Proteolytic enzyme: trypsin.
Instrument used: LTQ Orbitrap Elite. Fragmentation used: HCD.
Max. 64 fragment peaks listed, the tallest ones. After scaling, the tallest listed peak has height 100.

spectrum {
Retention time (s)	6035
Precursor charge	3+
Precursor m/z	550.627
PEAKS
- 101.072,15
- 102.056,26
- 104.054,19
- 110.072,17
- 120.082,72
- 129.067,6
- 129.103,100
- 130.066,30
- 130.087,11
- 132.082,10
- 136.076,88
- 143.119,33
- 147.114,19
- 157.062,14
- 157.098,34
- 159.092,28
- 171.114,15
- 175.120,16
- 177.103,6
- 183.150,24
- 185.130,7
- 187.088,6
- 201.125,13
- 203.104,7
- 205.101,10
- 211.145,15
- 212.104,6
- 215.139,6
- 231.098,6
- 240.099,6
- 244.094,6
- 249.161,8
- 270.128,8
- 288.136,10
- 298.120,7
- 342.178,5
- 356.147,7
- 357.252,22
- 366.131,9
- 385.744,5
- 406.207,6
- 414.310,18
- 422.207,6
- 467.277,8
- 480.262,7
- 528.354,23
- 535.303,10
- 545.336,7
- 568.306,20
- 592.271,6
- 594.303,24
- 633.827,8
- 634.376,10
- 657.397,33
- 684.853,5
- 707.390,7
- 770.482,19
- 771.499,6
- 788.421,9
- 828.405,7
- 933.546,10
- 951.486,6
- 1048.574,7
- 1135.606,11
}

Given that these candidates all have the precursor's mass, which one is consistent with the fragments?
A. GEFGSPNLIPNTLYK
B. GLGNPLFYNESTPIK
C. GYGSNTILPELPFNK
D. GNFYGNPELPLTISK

Answer: B
How many b and y ions does each candidate match? 1 for A, 7 for B, 1 for C and 2 for D.

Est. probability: 99%
Fragment annotation:
Imm-E	102.06
Imm-F	120.08
y1-H2O	129.10
y1-NH3	130.09
Imm-Y	136.08
a2	143.12
y1	147.11
b2	171.11
b4	342.18
y3	357.25
b5-NH3	422.21
y5	545.34
y7	788.42
y8	951.49